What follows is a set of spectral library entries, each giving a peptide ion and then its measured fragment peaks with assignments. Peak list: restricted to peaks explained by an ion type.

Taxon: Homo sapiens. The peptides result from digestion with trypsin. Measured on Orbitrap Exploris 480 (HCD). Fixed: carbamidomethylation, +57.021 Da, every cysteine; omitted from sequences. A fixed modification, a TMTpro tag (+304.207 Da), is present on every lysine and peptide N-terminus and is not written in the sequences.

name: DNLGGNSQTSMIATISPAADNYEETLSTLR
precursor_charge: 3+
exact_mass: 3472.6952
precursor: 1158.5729
mass: [1579.760, 1666.793, 875.454, 647.369, 962.487, 1225.607, 704.390, 761.411, 1090.546, 534.285, 175.119, 1260.615, 1409.666, 690.415, 948.500, 819.457, 1278.626, 1340.634, 1411.671, 476.283, 420.242, 1191.596, 1111.564, 169.097, 355.161, 1482.710, 216.098, 256.129, 1391.656, 619.374, 1779.875, 589.367, 944.478, 141.102, 1522.750, 185.092, 219.080]
rel: [100, 80, 78, 74, 56, 52, 51, 43, 42, 34, 33, 32, 27, 27, 25, 24, 24, 23, 22, 21, 18, 17, 16, 15, 15, 13, 13, 12, 12, 11, 11, 11, 11, 11, 10, 9, 9]
assignment: ["y14", "y15", "b6", "b3", "b7", "y10", "b4", "b5", "b8", "b2", "y1", "b10-H2O", "b11", "y6", "y8", "y7", "b10", "y11", "y12", "y4", "b1", "b9", "y9", "int PA", "int PAAD", "y13", "int SQ", "int SPA", "b11-H2O", "a3", "y16", "y5", "b7-H2O", "int PA-CO", "b12", "int SP", "int SM"]
Certainty: high